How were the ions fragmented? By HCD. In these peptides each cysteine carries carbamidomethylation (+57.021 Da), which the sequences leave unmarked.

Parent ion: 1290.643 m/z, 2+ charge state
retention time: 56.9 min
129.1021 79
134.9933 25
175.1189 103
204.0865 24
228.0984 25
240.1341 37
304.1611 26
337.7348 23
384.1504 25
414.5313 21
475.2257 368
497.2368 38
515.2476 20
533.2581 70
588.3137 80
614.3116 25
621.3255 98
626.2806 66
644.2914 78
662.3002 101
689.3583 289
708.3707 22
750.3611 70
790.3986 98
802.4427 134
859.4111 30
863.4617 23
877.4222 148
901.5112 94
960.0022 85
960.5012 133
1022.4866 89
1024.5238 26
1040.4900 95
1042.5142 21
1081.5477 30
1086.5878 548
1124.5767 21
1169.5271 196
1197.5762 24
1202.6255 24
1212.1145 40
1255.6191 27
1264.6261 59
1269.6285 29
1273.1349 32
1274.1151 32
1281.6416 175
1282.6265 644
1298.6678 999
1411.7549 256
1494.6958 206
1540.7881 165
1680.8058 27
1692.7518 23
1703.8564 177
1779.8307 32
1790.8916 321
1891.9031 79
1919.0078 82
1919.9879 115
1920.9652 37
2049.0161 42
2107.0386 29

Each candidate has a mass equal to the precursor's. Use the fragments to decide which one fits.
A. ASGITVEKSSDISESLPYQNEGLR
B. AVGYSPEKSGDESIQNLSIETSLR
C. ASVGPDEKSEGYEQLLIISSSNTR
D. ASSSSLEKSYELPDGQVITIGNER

Choice D, ASSSSLEKSYELPDGQVITIGNER. Per candidate, the matched b and y ions number 4 for A, 1 for B, 1 for C and 26 for D.

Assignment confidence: 99%
Fragment assignments: 175.1189 y1 | 304.1611 y2 | 475.2257 y4 | 588.3137 y5 | 689.3583 y6 | 802.4427 y7 | 901.5112 y8 | 1086.5878 y10 | 1298.6678 y12 | 1411.7549 y13 | 1540.7881 y14 | 1703.8564 y15 | 1790.8916 y16 | 1919.0078 y17 | 960.0022 y17^2 | 1024.5238 y18^2 | 1124.5767 y20^2 | 533.2581 b6 | 662.3002 b7 | 790.3986 b8 | 877.4222 b9 | 1040.4900 b10 | 1169.5271 b11 | 1282.6265 b12 | 1494.6958 b14 | 1891.9031 b18 | 228.0984 b3-H2O | 515.2476 b6-H2O | 644.2914 b7-H2O | 859.4111 b9-H2O | 1022.4866 b10-H2O | 1281.6416 p-H2O^2 | 497.2368 PDGQV internal | 960.5012 y17^2 M+1